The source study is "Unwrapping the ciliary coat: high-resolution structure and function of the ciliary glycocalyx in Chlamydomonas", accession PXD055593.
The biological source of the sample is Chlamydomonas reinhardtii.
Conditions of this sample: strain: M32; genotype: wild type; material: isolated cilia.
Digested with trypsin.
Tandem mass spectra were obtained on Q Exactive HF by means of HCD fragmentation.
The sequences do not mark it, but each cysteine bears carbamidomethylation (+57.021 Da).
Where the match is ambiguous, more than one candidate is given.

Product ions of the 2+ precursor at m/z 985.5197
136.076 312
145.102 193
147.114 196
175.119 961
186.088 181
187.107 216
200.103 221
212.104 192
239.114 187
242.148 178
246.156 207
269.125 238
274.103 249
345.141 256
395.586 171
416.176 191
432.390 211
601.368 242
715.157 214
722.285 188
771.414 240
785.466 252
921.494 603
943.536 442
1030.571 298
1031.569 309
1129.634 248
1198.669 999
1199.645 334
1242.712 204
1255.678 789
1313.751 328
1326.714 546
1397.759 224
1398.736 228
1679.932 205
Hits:
1. VSISGEAAGPGTSAGGAAAGLLR: good
Chemical formula: C82H140N26O30 | Calculated mass: 1969.0229 Da | Precursor error: +1.0 ppm | Matched intensity: 49% | From protein: DUF4476 domain-containing protein (CHLRE_10g424600v5, A0A2K3D9F4) | Location: 243-265 | Precursor neutral mass: 1969.025 Da | Order not shown by the fragments: V1-S2, I3-E6, P10-T12, S13-A14, G15-L22
Matched peaks:
* 175.119 = y1+
* 186.088 = int(AGG)
* 187.107 = b2+
* 200.103 = int(AAG)
* 212.104 = int(GPG)
* 274.103 = int(SGE)
* 345.141 = int(SGEA)
* 785.466 = y9+
* 943.536 = y11+
* 1198.669 = y14+
* 1255.678 = y15+
* 1326.714 = y16+
* 1397.759 = y17+